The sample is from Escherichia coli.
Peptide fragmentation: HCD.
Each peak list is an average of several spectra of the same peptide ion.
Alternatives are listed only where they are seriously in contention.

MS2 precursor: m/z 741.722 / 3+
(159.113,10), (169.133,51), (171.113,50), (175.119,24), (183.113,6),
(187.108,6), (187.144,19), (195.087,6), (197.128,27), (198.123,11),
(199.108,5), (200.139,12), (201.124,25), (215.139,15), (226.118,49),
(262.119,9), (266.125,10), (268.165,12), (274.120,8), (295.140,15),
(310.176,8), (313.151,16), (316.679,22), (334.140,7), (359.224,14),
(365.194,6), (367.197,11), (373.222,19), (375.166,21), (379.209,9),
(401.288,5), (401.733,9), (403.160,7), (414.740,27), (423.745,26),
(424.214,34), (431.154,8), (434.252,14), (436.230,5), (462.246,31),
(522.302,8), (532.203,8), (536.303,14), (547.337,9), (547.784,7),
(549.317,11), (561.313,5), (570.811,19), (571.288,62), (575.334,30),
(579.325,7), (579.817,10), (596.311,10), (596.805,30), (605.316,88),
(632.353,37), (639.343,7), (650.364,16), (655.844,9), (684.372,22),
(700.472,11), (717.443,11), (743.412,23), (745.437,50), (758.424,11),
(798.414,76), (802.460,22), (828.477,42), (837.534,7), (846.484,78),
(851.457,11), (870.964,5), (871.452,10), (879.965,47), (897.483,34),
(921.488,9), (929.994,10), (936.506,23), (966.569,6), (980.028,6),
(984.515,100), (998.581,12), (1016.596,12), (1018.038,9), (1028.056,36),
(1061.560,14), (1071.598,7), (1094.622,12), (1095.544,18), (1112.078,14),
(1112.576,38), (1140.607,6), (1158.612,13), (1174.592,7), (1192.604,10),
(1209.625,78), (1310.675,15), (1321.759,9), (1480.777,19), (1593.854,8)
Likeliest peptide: TSYIGGEGHNLQEHSVILIR (confidence 0.90)
Modified residues: none
Elemental formula: C97H155N29O31
Monoisotopic mass: 2222.1444 Da
Explained intensity: 11%
Backbone bonds with an ion: 13 of 19
Organism: Escherichia coli
Marked peaks: y(1) 175.119 | y(3) 401.288 | y(6) 700.472 | y(7) 837.534 | y(8) 966.569 | y(9) 1094.622 | y(11) 1321.759 | y(13) 2+ 758.424 | y(15) 2+ 851.457 | y(16) 2+ 879.965 | y(17) 2+ 936.506 | y(18) 2+ 1018.038 | y(19) 2+ 1061.560 | y(16)-H2O 2+ 870.964 | y(16)-NH3 2+ 871.452 | b(3)-H2O 334.140 | precursor 2+ 1112.078